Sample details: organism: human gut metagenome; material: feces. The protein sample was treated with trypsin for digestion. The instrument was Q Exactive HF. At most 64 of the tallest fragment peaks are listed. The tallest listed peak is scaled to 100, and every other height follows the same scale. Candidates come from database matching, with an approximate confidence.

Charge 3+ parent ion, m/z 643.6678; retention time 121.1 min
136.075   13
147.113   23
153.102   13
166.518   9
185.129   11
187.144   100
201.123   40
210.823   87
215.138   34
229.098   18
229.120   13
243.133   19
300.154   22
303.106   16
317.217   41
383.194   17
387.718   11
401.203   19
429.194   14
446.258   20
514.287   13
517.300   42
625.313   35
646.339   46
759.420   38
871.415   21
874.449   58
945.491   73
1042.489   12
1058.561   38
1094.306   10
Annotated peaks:
- y1, 147.113
- y3, 317.217
- y4, 446.258
- y5, 517.300
- y6, 646.339
- y7, 759.420
- y8, 874.449
- y9, 945.491
- y10, 1058.561
- b2, 215.138
- b4, 401.203
- b5, 514.287
- b8, 871.415
- b4-H2O, 383.194
- b6-H2O, 625.313
- a2, 187.144
- internal LA, 185.129
- internal DL-CO, 201.123
- internal PM, 229.098
- internal DL, 229.120
- internal LE, 243.133
- internal LAD, 300.154
- internal ADLE, 429.194
ID: TLADLEPMLADLEAEGLK, 0.99
Modifications: none | Formula: C84H141N19O30S | Calculated monoisotopic mass: 1927.9812 Da | Intensity explained: 81%